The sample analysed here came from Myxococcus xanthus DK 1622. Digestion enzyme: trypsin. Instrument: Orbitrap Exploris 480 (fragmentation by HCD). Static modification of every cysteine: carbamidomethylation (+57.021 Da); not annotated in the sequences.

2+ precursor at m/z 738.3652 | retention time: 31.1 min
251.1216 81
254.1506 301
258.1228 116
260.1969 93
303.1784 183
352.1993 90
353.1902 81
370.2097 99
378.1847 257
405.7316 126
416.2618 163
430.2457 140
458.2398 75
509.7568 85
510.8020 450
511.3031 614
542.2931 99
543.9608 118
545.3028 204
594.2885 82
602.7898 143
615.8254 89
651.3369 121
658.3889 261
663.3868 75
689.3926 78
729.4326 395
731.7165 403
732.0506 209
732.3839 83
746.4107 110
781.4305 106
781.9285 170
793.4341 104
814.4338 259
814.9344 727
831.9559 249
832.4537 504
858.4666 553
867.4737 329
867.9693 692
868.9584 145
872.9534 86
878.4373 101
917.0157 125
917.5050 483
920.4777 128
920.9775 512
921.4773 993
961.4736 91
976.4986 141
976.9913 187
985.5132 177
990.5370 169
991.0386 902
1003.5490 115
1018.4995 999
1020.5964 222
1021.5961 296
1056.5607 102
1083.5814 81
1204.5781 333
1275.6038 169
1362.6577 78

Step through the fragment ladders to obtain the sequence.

The neutral mass of the precursor (m/z 738.3652, 2+) is 1474.716 Da.

Series: y; read from: C-terminus; start: water plus a proton (19.018):
y(n) 303.1784: +284.1606 = a gap, perhaps Q + R
y(n) 416.2618: +113.0834 = L/I
y(n) 545.3028: +129.0410 = E
y(n) 658.3889: +113.0861 = L/I
y(n) 729.4326: +71.0437 = A
y(n) 858.4666: +129.0340 = E
y(n) 1018.4995: +160.0329 = C(+57.02)
y(n) 1204.5781: +186.0786 = W
y(n) 1275.6038: +71.0257 = A
Going from the last y ion to the whole peptide (MH+): 200.12 = a gap, perhaps L/I + S, or T + V

Putting the steps together: [200.12 Da]AWCEALEL[284.1606 Da]. This is not a full sequence. L stands for leucine or isoleucine, which have the same mass.

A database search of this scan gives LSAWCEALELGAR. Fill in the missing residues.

The gap of 200.12 is LS, calculated 200.116.
The gap of 284.1606 is GAR, calculated 284.160.
Peptide mass: 1474.724 Da (calculated).

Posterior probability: 0.90
Peaks accounted for: b3-H2O 254.1506, y3 303.1784, y4 416.2618, a4 430.2457, b4 458.2398, y9++ 509.7568, y5 545.3028, y10-NH3++ 594.2885, y10++ 602.7898, y6 658.3889, y7 729.4326, y8 858.4666, y9 1018.4995, y10 1204.5781, y11 1275.6038, y12 1362.6577